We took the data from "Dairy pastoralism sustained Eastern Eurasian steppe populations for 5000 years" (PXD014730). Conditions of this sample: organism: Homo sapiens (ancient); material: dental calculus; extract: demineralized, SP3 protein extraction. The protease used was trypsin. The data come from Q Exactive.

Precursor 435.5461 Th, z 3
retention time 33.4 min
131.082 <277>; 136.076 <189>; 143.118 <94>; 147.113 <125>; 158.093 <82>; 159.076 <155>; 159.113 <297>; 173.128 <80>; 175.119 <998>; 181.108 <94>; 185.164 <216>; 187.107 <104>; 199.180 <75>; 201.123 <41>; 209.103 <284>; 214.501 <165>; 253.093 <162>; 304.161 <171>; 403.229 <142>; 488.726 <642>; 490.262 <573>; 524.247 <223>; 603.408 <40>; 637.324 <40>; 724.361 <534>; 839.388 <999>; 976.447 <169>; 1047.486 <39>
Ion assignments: 175.119 y1 +R | 304.161 y2 +E | 403.229 y3 +V | 490.262 y4 +S | 637.324 y5 +F | 724.361 y6 +S | 839.388 y7 +D | 976.447 y8 +H | 488.726 y8++ | 1047.486 y9 +A | 524.247 y9++ | 159.076 b2 +AS | 158.093 y1-NH3 | 131.082 a2 | 159.113 int. SV-CO | 181.108 int. AH-CO | 187.107 int. SV | 209.103 int. AH | 253.093 int. HD
Proposed sequence: ASVAHDSFSVER
Match probability: 99%
Formula: C55H85N17O20
Theoretical neutral mass: 1303.6157 Da
Intensity explained: 85%
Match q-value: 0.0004
Neutral mass: 1303.616 Da
Order taken from the database: A1-S2